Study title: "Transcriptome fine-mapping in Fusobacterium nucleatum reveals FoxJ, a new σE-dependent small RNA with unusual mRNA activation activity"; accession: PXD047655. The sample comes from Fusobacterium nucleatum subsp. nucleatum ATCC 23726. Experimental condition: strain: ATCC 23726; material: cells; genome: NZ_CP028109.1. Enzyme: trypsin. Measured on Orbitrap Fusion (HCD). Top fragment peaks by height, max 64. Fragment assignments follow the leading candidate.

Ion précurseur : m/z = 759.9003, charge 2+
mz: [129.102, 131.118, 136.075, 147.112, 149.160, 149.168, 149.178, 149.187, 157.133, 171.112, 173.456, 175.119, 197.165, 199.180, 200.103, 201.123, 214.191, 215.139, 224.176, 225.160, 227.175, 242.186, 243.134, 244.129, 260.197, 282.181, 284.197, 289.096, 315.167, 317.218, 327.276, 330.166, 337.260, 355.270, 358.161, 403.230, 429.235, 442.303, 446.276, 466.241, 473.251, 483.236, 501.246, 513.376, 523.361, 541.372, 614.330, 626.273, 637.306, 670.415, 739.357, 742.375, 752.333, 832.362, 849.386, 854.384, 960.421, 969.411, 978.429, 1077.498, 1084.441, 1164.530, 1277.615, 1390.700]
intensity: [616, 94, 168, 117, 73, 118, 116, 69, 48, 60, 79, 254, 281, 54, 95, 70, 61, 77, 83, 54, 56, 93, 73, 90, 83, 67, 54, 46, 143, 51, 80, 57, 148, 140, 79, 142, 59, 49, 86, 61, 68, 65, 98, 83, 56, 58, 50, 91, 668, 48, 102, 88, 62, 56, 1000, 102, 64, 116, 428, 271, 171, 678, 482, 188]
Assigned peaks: y1+ +R = 175.119, y5+ = 637.306, y6+ +D = 752.333, y7+ +P = 849.386, y8+ +E = 978.429, y9+ +V = 1077.498, y10+ +S = 1164.530, y11+ +L = 1277.615, y12+ +L = 1390.700, b2+ +KL = 242.186, b3+ +L = 355.270, b4+ +S = 442.303, b5+ +V = 541.372, b6+ +E = 670.415, y7-NH3+ = 832.362, y8-H2O+ = 960.421, b2-H2O+ = 224.176, b2-NH3+ = 225.160, b3-H2O+ = 337.260, b5-H2O+ = 523.361, a2+ = 214.191, a3+ = 327.276, a5+ = 513.376, internal LL-CO = 199.180, internal LS = 201.123, internal LL = 227.175, internal LSVE = 429.235, immonium Y = 136.075
Top hit: KLLSVEPDANYNR (almost certain, 99%)
Chemical formula: C66H107N19O22; Calculated monoisotopic mass: 1517.7838 Da; Error: +1.5 ppm; Intensity explained: 59%; Backbone bonds with an ion: 9 of 12; Protein: glutamate formimidoyltransferase (ftcD, D5RBK0); Protein positions: 34-46; Organism: Fusobacterium nucleatum; Termini: one end was not made by the enzyme; Order not shown by the fragments: A9-N12